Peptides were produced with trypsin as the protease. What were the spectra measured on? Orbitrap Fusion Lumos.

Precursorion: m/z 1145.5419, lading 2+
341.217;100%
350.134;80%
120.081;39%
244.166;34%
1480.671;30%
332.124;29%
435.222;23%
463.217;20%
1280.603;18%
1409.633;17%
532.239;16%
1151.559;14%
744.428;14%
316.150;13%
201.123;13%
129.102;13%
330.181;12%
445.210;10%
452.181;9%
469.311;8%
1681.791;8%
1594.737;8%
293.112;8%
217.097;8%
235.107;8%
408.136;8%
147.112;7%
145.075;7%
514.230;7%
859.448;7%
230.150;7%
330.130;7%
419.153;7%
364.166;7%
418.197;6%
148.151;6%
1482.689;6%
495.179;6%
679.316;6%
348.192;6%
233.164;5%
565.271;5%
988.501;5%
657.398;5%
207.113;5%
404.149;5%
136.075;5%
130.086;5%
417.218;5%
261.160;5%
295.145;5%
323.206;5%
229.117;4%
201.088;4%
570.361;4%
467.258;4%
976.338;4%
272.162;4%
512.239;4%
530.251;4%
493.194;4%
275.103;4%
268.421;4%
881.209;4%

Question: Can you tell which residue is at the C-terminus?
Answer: Lysine, written K.

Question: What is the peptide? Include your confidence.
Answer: FSDLFSLAEEYEDSSTKPPK
Assignment confidence: high, 99%

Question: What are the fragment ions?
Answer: 341.217 is y3+; 350.134 is b3+; 120.081 is immonium F; 244.166 is y2+; 1480.671 is y13+; 332.124 is b3-H2O+; 435.222 is a4+; 463.217 is b4+; 1280.603 is y11+; 1409.633 is y12+; 1151.559 is y10+; 744.428 is y7+; 316.150 is int(SDL); 201.123 is int(SL); 129.102 is y1-H2O+; 330.181 is int(LFS-H2O); 445.210 is b4-H2O+; 469.311 is y4+; 293.112 is int(EY); 217.097 is b2-H2O+; 235.107 is b2+; 408.136 is int(YED); 147.112 is y1+; 859.448 is y8+; 230.150 is int(TK); 330.130 is int(AEE); 679.316 is b6-H2O+; 348.192 is int(LFS); 233.164 is int(LF-CO); 988.501 is y9+; 657.398 is y6+; 207.113 is a2+; 136.075 is immonium Y; 130.086 is y1-NH3+; 261.160 is int(LF); 323.206 is y3-H2O+; 229.117 is int(DL); 201.088 is int(AE); 570.361 is y5+; 272.162 is int(SLA); 493.194 is int(AEEY); 275.103 is int(EY-H2O)

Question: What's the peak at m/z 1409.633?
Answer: m/z 1409.633 is identified as y12+, representing the last 12 residues (EEYEDSSTKPPK), charge 1+.

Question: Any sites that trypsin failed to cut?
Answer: None.